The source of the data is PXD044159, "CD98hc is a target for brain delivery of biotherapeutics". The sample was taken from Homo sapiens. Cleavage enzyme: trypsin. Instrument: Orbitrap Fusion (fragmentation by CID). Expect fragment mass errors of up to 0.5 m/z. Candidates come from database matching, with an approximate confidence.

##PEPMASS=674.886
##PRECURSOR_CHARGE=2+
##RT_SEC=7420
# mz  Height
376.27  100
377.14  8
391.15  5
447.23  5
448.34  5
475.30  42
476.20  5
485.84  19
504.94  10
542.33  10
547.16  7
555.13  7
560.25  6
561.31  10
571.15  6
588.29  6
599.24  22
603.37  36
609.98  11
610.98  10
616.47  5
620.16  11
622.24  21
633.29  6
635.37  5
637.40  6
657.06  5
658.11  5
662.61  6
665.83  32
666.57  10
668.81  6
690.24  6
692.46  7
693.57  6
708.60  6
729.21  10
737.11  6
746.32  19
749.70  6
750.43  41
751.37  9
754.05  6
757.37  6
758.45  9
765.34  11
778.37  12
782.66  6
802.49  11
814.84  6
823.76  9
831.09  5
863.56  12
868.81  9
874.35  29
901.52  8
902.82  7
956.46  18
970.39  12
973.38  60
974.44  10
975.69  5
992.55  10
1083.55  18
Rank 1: NLEELFQVK(tmt) (confidence 99%)
Modified residues: a TMT 6/10/11-plex tag on K9 | Monoisotopic mass: 1347.7601 Da | Matched intensity: 56% | Bond coverage: 7 of 8 | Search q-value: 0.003 | Protein: Cingulin-like protein 1 (CGNL1, Q0VF96)
Identified fragments: 376.27 = y1; 377.14 = y1 13C; 475.30 = y2; 476.20 = y2 13C; 561.31 = y7^2; 599.24 = b5; 603.37 = y3; 665.83 = precursor-H2O^2; 729.21 = b6-NH3; 746.32 = b6; 750.43 = y4; 751.37 = y4 13C; 863.56 = y5; 874.35 = b7; 956.46 = b8-NH3; 973.38 = b8; 974.44 = b8 13C; 992.55 = y6